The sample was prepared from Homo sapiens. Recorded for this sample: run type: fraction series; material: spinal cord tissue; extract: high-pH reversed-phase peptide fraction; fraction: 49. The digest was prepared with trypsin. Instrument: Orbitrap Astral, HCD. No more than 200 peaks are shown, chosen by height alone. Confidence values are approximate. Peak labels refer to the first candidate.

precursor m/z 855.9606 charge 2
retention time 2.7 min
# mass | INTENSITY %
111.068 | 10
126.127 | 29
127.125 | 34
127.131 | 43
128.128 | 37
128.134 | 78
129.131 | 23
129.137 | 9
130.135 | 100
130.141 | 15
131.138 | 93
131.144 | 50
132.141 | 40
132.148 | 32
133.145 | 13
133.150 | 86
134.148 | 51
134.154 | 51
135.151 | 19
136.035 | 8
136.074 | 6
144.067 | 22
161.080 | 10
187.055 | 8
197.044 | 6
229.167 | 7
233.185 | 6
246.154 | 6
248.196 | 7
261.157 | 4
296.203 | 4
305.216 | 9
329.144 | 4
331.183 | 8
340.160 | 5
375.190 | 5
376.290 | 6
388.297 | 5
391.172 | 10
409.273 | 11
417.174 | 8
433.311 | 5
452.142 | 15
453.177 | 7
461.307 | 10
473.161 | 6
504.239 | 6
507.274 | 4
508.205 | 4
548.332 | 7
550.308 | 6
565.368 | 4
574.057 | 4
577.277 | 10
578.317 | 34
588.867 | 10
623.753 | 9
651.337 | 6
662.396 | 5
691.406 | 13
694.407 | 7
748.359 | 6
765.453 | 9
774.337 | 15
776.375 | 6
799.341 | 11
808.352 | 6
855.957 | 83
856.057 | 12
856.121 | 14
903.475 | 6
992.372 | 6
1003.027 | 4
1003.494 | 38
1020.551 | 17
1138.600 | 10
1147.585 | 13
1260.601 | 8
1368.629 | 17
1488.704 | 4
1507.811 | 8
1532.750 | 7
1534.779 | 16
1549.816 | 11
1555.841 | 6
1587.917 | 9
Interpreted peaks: 126.127 (tag reporter), 127.125 (tag reporter), 127.131 (tag reporter), 128.128 (tag reporter), 128.134 (tag reporter), 129.131 (tag reporter), 129.137 (tag reporter), 130.135 (tag reporter), 130.141 (tag reporter), 131.138 (tag reporter), 131.144 (tag reporter), 132.141 (tag reporter), 132.148 (tag reporter), 133.145 (tag reporter), 133.150 (tag reporter), 134.148 (tag reporter), 134.154 (tag reporter), 135.151 (tag reporter), 305.216 (whole tag), 433.311 (y1-H2O), 473.161 (int. DNEN), 507.274 (b2), 548.332 (y2-NH3), 550.308 (a3), 565.368 (y2), 578.317 (b3), 651.337 (y9-H2O++), 691.406 (b4), 694.407 (y3), 855.957 (precursor++), 903.475 (b6), 1003.494 (y6-NH3), 1260.601 (b9)
Proposed peptides:
#1 [TMTpro]-SDALPDNENK[TMTpro] (prob. 0.99)
Elemental formula: C60[13C]14H121N15[15N]4O26
Calculated mass: 1709.9081 Da
Cleavages seen: 7 of 9
Protein's organism: Homo sapiens
Specificity: one end was not made by the enzyme